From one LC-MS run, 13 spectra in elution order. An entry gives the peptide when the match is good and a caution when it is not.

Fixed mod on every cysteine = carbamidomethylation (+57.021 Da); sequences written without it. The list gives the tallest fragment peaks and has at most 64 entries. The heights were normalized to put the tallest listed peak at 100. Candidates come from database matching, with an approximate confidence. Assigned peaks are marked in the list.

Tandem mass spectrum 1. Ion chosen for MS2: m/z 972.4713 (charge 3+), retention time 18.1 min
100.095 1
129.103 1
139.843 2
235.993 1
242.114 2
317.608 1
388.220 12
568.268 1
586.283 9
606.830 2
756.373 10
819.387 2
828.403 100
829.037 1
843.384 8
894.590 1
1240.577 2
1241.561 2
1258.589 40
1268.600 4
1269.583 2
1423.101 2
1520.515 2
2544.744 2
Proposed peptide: none found

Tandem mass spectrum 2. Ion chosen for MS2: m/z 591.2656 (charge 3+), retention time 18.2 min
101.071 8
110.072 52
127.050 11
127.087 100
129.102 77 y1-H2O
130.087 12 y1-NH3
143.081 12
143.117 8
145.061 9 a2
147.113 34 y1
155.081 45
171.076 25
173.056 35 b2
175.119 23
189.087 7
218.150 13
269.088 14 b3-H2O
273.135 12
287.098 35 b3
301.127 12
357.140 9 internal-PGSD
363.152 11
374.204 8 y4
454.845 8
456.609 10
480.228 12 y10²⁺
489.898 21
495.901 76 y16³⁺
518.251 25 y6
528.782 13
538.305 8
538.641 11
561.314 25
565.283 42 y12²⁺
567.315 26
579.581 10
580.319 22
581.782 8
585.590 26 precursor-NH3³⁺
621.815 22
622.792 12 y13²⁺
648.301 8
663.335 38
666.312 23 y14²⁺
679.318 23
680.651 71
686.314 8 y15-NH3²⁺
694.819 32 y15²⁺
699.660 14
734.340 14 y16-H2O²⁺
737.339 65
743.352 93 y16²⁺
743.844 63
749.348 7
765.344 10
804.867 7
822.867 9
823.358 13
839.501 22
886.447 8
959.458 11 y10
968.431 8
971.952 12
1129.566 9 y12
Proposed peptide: DGNPGSDGLP[Oxidation]GRDGSP[Oxidation]GGK
Estimated confidence: fair, 70%

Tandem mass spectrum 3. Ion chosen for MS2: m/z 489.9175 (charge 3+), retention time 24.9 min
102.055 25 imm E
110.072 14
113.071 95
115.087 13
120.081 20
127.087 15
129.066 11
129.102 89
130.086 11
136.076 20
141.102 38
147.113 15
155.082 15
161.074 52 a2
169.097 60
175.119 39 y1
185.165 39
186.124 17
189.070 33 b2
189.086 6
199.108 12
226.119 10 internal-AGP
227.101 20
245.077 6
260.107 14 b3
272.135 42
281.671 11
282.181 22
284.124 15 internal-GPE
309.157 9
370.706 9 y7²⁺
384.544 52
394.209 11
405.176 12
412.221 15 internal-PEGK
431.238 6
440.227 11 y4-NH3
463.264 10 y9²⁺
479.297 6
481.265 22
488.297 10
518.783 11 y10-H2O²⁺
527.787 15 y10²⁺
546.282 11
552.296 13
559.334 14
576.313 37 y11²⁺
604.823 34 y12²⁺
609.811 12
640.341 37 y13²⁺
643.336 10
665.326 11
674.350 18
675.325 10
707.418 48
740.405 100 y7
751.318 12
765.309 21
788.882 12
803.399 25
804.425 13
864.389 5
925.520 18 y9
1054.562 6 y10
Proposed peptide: GMAGPEGKP[Oxidation]GLQGPR
Estimated confidence: fair, 70%

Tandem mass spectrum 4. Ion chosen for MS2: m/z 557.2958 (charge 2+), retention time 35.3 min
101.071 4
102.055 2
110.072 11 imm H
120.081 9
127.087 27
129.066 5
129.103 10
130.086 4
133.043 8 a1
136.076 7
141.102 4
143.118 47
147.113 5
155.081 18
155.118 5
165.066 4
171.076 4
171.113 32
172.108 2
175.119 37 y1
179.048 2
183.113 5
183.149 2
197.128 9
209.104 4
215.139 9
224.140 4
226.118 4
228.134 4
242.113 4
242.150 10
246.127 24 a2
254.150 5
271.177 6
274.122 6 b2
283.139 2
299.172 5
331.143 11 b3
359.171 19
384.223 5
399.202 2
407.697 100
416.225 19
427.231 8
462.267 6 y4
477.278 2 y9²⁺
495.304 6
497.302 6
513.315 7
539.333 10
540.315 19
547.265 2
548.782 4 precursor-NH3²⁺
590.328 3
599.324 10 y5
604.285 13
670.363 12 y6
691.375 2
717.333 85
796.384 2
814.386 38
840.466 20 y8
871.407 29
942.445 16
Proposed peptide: CLGLAHSLSR
Estimated confidence: firm, 99%
From protein: Nucleolar protein 58 (NOP58, Q9Y2X3)
Position in protein: 139-148

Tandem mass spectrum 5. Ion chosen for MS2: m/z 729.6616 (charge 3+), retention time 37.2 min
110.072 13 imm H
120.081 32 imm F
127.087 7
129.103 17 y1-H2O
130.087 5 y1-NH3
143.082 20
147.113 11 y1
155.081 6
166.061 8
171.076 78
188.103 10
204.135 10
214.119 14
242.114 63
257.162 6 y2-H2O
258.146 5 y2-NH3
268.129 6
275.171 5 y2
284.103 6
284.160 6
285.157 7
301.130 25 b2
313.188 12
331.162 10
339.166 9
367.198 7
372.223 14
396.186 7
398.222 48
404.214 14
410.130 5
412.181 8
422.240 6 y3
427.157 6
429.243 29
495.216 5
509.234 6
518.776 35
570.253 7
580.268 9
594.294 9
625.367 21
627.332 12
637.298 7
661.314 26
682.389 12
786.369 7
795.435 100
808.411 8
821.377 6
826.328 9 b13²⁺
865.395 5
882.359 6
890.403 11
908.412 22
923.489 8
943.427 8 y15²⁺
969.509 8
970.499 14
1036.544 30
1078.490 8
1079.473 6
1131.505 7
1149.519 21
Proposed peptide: YHTCHNEHSNLEELFQK selected as M+1
Estimated confidence: good, 90%
From protein: Transmembrane protein 87B (TMEM87B, Q96K49)
Position in protein: 95-111

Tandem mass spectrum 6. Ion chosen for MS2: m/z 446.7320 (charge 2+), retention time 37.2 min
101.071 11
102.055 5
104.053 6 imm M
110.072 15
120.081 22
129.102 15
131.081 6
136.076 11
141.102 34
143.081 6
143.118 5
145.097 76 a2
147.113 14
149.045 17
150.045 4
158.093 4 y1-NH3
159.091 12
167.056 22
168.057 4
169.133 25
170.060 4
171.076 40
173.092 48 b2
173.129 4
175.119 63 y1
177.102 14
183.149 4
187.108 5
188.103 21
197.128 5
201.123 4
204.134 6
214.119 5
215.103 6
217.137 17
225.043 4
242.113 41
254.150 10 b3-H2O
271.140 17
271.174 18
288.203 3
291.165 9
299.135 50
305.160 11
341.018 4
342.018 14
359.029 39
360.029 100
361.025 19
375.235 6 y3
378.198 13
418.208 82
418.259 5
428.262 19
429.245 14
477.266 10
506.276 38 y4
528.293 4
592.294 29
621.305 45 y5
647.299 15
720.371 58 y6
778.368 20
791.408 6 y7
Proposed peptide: TAVDMISR
Estimated confidence: firm, 98%
From protein: Glycerol-3-phosphate dehydrogenase, mitochondrial (GPD2, P43304)
Position in protein: 547-554

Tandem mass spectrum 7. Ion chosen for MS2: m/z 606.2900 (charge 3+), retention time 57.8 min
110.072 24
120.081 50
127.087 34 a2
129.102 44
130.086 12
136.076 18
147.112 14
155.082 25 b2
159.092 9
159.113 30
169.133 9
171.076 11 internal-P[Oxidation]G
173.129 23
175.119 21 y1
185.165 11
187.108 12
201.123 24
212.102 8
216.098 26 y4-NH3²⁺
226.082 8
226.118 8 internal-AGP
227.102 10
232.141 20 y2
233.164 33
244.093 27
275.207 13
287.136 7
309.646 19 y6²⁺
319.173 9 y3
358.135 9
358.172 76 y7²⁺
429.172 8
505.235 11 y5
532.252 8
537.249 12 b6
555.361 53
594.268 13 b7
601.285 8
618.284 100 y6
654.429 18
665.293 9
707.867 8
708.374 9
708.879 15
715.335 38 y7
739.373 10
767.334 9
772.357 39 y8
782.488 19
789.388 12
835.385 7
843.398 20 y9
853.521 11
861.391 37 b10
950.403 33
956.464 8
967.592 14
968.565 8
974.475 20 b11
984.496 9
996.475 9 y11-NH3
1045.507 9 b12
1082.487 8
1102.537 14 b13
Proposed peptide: GPPGPMGPP[Oxidation]GLAGPP[Oxidation]GESGR
Estimated confidence: fair, 65%

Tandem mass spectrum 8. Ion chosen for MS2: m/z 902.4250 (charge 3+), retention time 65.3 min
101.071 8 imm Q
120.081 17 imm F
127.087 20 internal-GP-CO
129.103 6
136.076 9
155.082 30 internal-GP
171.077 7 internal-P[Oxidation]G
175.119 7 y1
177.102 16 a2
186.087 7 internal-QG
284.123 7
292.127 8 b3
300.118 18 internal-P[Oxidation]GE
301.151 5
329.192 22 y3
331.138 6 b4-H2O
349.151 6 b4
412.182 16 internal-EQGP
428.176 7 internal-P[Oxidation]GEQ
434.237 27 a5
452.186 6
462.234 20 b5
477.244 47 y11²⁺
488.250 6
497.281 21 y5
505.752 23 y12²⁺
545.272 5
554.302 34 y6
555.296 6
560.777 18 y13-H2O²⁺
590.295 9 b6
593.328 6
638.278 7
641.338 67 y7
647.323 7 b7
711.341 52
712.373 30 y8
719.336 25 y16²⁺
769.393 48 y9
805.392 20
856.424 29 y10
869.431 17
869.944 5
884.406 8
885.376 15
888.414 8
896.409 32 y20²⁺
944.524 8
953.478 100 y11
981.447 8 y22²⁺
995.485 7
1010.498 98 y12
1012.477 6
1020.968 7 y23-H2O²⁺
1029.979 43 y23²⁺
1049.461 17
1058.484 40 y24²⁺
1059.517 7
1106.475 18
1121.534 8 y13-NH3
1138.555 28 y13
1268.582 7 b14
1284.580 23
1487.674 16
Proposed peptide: GFSGLQGPP[Oxidation]GPP[Oxidation]GSP[Oxidation]GEQGPSGASGPAGPR
Estimated confidence: tentative, 55%
Could also be: GFSGLQGPP[Oxidation]GP[Oxidation]P[Oxidation]GSPGEQGPSGASGPAGPR, speculative, 15%

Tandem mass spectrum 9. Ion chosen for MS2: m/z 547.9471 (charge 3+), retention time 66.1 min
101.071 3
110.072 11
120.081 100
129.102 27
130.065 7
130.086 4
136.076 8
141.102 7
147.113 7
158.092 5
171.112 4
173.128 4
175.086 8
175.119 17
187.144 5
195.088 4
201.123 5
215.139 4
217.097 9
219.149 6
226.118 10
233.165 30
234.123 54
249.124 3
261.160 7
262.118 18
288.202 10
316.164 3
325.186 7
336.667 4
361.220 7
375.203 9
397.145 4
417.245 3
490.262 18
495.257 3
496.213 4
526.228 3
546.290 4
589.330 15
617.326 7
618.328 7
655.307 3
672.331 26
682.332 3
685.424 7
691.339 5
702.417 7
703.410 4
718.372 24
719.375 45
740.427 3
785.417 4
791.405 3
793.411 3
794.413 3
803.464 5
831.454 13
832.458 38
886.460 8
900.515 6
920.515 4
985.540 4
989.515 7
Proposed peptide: no reliable match

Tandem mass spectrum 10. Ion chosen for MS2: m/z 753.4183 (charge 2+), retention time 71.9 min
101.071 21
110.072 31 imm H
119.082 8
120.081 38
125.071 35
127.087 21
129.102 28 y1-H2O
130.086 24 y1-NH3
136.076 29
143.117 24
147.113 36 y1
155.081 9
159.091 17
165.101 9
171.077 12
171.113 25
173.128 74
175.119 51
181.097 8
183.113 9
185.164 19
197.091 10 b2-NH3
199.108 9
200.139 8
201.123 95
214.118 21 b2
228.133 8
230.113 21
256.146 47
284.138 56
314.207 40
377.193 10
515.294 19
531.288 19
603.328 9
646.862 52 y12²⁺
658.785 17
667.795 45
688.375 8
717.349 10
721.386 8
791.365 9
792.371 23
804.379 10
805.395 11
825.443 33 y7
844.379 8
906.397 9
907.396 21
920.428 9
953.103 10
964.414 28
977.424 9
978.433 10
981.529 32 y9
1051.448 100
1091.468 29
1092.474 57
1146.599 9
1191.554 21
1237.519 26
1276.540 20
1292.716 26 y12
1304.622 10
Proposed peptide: VNPTLGVHEADLLK
Estimated confidence: fair, 75%

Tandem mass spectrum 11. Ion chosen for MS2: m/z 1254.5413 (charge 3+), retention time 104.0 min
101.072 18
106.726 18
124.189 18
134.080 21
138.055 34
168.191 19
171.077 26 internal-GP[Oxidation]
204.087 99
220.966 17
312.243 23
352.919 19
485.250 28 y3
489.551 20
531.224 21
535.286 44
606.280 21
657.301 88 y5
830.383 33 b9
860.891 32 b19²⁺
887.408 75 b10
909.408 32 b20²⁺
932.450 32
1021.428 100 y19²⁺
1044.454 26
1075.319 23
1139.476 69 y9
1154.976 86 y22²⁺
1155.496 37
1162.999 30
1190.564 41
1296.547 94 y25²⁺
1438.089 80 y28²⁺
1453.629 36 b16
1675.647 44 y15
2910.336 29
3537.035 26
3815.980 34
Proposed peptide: GPQGHQGPAGP[Oxidation]P[Oxidation]GP[Oxidation]P[Oxidation]GPP[Oxidation]GPP[Oxidation]GVSGGGYDFGYDGDFYR
Estimated confidence: speculative, 35%

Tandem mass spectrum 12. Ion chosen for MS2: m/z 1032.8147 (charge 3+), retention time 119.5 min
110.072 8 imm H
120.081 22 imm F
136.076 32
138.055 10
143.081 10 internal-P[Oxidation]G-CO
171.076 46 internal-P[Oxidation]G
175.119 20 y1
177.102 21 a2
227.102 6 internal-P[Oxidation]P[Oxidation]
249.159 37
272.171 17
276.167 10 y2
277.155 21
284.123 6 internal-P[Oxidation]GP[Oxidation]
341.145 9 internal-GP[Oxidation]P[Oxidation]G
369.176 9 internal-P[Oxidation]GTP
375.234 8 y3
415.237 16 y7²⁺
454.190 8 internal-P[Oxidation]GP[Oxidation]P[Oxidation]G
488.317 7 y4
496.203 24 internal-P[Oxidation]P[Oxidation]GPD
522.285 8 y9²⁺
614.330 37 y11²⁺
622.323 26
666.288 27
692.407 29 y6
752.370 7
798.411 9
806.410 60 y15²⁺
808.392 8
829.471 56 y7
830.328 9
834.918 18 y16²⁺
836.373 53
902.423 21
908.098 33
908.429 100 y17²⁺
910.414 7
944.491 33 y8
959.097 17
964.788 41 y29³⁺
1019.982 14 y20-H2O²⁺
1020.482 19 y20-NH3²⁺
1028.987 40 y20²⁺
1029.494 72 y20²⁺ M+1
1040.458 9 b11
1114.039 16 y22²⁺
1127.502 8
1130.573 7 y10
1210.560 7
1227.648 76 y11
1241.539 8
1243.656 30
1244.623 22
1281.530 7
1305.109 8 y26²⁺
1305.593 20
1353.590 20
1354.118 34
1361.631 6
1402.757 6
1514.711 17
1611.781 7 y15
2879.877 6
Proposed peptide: GFP[Oxidation]GP[Oxidation]P[Oxidation]GPDGLPGSM[Oxidation]GP[Oxidation]P[Oxidation]GTPSVDHGFLVTR
Estimated confidence: tentative, 60%
Could also be: GFP[Oxidation]GP[Oxidation]P[Oxidation]GPDGLPGSM[Oxidation]GPP[Oxidation]GTP[Oxidation]SVDHGFLVTR, speculative, 10%

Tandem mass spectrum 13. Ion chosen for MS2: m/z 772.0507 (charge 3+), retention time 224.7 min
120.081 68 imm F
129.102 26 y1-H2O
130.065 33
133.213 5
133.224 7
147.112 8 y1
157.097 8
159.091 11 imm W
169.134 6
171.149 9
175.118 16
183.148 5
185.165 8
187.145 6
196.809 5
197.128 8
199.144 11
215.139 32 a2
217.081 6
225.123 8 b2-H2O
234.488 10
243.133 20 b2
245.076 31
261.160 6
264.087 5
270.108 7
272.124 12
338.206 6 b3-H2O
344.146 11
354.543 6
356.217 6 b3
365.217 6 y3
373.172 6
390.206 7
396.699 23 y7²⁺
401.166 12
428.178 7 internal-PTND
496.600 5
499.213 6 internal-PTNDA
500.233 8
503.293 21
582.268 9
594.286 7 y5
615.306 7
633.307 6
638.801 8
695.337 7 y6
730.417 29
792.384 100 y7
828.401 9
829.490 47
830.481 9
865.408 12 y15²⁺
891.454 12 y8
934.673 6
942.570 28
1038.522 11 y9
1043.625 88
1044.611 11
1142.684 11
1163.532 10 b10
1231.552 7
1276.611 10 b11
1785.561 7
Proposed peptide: ELLTQPGDWTLFVPTNDAFK + a sodium ion in place of a proton (+21.982 Da) (site open)
Estimated confidence: good, 90%
From protein: Periostin (POSTN, Q15063)
Position in protein: 523-542

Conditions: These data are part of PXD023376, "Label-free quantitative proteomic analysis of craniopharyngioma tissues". The sample was sourced from Homo sapiens. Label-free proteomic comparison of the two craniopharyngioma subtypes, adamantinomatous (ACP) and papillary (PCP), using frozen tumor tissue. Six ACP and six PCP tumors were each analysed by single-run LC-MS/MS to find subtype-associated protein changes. Sample details: material: tumor tissue; clinical group: papillary craniopharyngioma. Cleavage enzyme: trypsin. Instrument: Q Exactive Plus; fragmentation: HCD.